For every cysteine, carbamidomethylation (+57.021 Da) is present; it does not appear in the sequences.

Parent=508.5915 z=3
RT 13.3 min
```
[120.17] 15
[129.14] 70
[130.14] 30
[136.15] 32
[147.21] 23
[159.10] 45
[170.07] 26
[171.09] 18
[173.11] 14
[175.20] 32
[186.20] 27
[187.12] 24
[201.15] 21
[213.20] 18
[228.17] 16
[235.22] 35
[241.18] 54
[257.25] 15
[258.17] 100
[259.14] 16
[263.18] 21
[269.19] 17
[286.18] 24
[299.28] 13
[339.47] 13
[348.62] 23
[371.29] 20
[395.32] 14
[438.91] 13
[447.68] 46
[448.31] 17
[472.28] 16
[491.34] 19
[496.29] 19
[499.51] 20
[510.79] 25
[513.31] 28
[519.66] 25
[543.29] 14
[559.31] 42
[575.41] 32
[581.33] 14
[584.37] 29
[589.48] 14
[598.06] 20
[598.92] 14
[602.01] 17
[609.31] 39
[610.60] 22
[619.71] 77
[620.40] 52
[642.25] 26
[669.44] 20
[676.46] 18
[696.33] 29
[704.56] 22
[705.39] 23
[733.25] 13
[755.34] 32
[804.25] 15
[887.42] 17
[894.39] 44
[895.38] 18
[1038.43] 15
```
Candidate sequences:
* WVAEGSPTHSTPVR - almost certain
Error: -0.1 ppm | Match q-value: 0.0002 | Measured neutral mass: 1522.753 Da
Annotated peaks:
W immonium: 159.10
y1: 175.20
y3^2: 186.20
a2: 258.17
b2: 286.18
y3: 371.29
y8^2: 447.68
y4: 472.28
y9^2: 491.34
y10^2: 519.66
b5: 543.29
y5: 559.31
y11^2: 584.37
y12^2: 619.71
y13^2: 669.44
y6: 696.33
y8: 894.39
y8 iso1: 895.38
y10: 1038.43

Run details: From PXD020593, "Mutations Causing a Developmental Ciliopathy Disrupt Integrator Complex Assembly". Species in the dataset: Drosophila melanogaster and Homo sapiens. The study identifies INTS13 germline variants in families with an oral-facial-digital ciliopathy and tests how they affect Integrator complex assembly. These runs are affinity pull-downs from nuclear extracts of S2 cells expressing tagged wild-type INTS13, the two patient-derived INTS13 variants, or INTS15, compared with control pull-downs, to identify co-purifying Integrator subunits. Proteins were subjected to digestion with trypsin. Instrument for these spectra: Orbitrap Fusion. Fragment m/z values are accurate only to about 0.5.